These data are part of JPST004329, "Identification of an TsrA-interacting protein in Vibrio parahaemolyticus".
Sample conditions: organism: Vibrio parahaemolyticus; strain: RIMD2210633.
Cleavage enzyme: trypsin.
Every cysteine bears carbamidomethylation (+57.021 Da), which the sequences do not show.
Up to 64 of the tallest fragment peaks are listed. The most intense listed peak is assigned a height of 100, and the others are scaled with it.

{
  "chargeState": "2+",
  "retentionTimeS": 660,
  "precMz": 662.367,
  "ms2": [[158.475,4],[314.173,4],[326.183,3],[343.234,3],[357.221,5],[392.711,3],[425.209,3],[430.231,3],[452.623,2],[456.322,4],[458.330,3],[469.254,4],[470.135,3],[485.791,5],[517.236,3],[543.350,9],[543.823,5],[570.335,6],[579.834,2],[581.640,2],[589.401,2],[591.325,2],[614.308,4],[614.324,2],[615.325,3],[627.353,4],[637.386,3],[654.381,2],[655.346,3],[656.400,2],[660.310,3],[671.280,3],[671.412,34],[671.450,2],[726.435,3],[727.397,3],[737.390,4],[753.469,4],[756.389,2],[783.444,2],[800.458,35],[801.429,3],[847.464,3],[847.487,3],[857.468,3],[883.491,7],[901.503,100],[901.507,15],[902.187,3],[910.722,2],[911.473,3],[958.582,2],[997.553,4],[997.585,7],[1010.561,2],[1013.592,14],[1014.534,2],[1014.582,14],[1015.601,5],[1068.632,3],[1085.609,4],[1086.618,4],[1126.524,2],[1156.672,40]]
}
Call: no peptide assigned
Measured neutral mass: 1322.719 Da